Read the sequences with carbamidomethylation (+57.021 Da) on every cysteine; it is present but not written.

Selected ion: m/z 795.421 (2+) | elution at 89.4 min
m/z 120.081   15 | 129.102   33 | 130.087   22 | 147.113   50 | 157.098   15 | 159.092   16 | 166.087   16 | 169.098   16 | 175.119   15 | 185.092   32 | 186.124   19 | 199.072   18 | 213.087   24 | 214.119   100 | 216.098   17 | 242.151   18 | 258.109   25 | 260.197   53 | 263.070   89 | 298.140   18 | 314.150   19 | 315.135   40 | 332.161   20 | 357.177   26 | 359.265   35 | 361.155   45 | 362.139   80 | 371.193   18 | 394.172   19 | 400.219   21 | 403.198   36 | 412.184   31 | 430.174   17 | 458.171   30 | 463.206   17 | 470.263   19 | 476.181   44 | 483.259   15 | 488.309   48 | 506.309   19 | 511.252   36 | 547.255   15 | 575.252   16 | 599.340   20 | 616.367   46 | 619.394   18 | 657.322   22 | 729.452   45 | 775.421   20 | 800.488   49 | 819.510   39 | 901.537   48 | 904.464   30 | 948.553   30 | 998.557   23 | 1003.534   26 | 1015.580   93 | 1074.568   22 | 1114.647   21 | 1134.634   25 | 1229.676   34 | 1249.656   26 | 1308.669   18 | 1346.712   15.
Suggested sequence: GGVM[+15.9949]DVNTALQEVLK - strong, 90%
PTMs: oxidation on M4
Theoretical neutral mass: 1588.8131 Da
Source protein: Small ribosomal subunit protein eS12 (RPS12, P25398)
Position in protein: 9-23
Protein's organism: Homo sapiens
Order not shown by the fragments: G1-V3
Peaks accounted for:
m/z 120.081   15 [?] | 129.102   33 [y1-H2O] | 130.087   22 [y1-NH3] | 147.113   50 [y1] | 157.098   15 [int(GV)] | 159.092   16 [?] | 166.087   16 [?] | 169.098   16 [?] | 175.119   15 [?] | 185.092   32 [?] | 186.124   19 [a3] | 199.072   18 [?] | 213.087   24 [?] | 214.119   100 [b3] | 216.098   17 [int(NT)] | 242.151   18 [int(LQ)] | 258.109   25 [int(QE)] | 260.197   53 [y2] | 263.070   89 [int(M[+15.9949]D)] | 298.140   18 [?] | 314.150   19 [?] | 315.135   40 [?] | 332.161   20 [?] | 357.177   26 [int(QEV)] | 359.265   35 [y3] | 361.155   45 [b4] | 362.139   80 [int(VM[+15.9949]D)] | 371.193   18 [int(LQE)] | 394.172   19 [?] | 400.219   21 [int(NTAL)] | 403.198   36 [?] | 412.184   31 [b5-CH4SO] | 430.174   17 [?] | 458.171   30 [b5-H2O] | 463.206   17 [?] | 470.263   19 [int(LQEV)] | 476.181   44 [b5] | 483.259   15 [?] | 488.309   48 [y4] | 506.309   19 [?] | 511.252   36 [b6-CH4SO] | 547.255   15 [a6] | 575.252   16 [b6] | 599.340   20 [y5-NH3] | 616.367   46 [y5] | 619.394   18 [?] | 657.322   22 [?] | 729.452   45 [y6] | 775.421   20 [?] | 800.488   49 [y7] | 819.510   39 [?] | 901.537   48 [y8] | 904.464   30 [?] | 948.553   30 [?] | 998.557   23 [y9-NH3] | 1003.534   26 [?] | 1015.580   93 [y9] | 1074.568   22 [?] | 1114.647   21 [y10] | 1134.634   25 [?] | 1229.676   34 [y11] | 1249.656   26 [?] | 1308.669   18 [?] | 1346.712   15 [?].

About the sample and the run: organism=Homo sapiens. Sample conditions: clinical group: histologically normal; time: fetal; material: liver; extract: basic reversed-phase peptide fractionation; method: basic reversed-phase fractionation, LTQ Orbitrap Elite; fraction: 18. Method used for fragmentation: HCD.